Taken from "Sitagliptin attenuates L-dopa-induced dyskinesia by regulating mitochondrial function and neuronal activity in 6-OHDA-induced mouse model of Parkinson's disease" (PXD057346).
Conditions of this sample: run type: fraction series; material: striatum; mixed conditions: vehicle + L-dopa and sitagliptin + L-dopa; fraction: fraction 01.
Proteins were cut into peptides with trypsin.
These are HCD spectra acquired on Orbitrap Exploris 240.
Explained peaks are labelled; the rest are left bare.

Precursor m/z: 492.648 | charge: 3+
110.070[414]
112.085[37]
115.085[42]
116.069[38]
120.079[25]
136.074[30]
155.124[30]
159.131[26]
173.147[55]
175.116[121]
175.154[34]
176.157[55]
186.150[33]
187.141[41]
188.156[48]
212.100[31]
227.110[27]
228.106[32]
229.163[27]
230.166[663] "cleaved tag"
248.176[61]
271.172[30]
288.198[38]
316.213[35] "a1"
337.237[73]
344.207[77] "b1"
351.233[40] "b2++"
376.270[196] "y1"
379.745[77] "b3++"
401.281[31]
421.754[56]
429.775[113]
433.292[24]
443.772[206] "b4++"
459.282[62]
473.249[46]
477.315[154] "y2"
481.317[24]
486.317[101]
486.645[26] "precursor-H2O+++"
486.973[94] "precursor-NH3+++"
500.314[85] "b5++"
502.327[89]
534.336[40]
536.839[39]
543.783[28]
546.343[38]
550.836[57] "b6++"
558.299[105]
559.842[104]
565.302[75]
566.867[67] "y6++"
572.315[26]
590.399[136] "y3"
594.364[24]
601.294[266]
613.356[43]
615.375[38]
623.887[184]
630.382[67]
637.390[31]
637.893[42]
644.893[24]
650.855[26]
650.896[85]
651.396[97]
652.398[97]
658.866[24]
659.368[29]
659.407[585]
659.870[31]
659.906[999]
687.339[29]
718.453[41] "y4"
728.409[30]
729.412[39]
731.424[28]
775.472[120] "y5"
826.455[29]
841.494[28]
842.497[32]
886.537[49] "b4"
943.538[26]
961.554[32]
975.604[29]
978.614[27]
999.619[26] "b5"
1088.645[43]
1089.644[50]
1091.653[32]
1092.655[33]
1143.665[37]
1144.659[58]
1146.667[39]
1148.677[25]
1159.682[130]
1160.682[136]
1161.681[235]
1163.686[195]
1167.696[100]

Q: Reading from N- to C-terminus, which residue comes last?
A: Lysine [K].

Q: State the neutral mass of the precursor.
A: In daltons, 1474.922, from (m/z − 1.00728) × 3.

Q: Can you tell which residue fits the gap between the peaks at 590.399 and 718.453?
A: Difference 128.054, in line with glutamine (Q) (residue mass 128.059).

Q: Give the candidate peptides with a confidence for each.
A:
  (tmt)-NK(tmt)GQLTK(tmt) - 0.99

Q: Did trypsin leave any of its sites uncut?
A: Yes, 1: after K2.

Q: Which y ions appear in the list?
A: y1, y2, y3, y4, y5 and y6.

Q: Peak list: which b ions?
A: b1, b2, b3, b4, b5 and b6.

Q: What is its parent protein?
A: Septin-7 (Septin7, O55131), residues 326 to 332.